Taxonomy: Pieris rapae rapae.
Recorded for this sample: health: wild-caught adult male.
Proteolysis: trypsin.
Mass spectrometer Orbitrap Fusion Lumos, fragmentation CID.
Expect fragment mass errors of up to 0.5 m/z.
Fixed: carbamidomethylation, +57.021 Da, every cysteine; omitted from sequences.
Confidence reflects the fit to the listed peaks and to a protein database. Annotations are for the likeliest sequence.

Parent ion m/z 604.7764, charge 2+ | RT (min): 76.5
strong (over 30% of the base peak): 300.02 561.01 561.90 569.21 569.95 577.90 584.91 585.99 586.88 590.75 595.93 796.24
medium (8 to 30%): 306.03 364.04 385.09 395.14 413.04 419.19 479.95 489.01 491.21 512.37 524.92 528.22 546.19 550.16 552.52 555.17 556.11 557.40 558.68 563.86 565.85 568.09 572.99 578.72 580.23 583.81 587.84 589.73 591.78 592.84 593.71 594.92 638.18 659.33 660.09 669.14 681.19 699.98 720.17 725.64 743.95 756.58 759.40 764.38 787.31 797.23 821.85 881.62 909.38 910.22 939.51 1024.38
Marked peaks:
- b(3), 300.02
- y(2), 306.03
- a(4), 385.09
- b(4)-H2O, 395.14
- b(4), 413.04
- y(3), 419.19
- b(5), 528.22
- y(4), 550.16
- prec-H2O^2, 595.93
- y(5), 681.19
- y(6), 796.24
- y(6) M+1, 797.23
- y(7), 909.38
- y(7) M+1, 910.22
- y(8), 1024.38
ID: SPDIDMMIMR (very high)
Mods: none
Monoisotopic mass: 1207.5399 Da
Matched intensity: 30%
Bonds covered: 7 of 9